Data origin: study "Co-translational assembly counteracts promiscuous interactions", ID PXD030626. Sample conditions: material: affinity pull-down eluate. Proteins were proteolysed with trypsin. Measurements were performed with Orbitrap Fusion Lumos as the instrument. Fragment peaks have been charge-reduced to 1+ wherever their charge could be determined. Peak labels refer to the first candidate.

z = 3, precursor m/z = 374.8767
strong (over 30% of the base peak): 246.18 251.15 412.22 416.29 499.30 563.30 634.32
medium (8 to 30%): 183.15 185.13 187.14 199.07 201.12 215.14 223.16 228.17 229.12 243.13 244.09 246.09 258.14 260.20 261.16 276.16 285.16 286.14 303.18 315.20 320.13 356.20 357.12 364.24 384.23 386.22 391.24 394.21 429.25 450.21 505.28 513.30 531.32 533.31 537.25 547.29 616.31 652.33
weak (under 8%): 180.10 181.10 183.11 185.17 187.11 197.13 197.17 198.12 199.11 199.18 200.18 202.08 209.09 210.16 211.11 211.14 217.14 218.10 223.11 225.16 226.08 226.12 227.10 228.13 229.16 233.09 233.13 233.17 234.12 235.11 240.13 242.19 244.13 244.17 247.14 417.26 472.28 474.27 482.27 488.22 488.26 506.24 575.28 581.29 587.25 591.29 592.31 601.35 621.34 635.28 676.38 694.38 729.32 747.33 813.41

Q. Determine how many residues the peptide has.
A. 10 residues in total.

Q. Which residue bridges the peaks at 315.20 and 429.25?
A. The difference is 114.05, which corresponds to asparagine (N), residue mass 114.04.

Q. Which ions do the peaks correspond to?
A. 246.18 y(2) +VK, 416.29 y(4) +GL, 531.32 y(5) +D, 694.38 y(6) +Y, 228.17 b(2) +KV, 315.20 b(3) +S, 429.25 b(4) +N, 592.31 b(5) +Y, 229.16 y(2)-NH3, 513.30 y(5)-H2O, 210.16 b(2)-H2O, 211.14 b(2)-NH3, 412.22 b(4)-NH3, 575.28 b(5)-NH3, 747.33 b(7)-NH3, 200.18 a(2), 286.14 DGL internal

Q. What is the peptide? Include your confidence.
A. KVSNYDGLVK
Assignment confidence: near certain, 99%

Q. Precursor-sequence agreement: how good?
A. Calc. m/z 374.8766, error +0.2 ppm.